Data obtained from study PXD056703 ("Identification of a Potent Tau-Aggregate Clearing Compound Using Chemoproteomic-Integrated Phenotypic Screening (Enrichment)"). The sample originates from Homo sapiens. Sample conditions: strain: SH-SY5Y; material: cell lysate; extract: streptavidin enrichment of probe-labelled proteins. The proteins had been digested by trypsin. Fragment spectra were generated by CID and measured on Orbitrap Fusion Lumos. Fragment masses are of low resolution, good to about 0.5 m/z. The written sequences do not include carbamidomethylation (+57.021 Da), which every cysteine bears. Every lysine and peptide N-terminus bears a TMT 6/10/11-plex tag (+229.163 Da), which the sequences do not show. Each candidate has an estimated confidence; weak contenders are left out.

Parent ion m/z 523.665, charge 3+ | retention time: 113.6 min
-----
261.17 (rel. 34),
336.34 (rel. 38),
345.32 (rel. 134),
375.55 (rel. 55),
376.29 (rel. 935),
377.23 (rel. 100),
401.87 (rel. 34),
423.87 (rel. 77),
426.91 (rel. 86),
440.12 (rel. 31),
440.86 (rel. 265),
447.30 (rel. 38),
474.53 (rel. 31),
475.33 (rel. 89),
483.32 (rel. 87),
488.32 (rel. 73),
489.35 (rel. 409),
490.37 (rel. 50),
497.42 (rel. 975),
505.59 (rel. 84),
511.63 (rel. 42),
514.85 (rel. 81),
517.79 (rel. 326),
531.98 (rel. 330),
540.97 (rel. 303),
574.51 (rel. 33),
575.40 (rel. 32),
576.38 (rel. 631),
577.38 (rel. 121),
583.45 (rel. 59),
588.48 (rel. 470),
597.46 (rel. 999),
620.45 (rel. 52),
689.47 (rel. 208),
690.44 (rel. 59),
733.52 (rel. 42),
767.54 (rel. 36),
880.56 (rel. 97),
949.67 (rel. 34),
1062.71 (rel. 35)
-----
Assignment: YLGGLFVLTK
Match probability: 50%
Other contenders: YLGGLFVTLK (prob. 45%)
The order of two neighbouring residues is in doubt.
Identified fragments, assuming the first: y4(2+) at 345.32, y1 at 376.29, y1 iso1 at 377.23, b6(2+) at 440.86, y6(2+) at 475.33, b2-H2O at 488.32, prec-H2O(3+) at 517.79, b9-H2O(2+) or y9(2+) at 588.48, b9(2+) at 597.46, b4 at 620.45, y4 at 689.47, y4 iso1 at 690.44, b5 at 733.52, b6 at 880.56, y6 at 949.67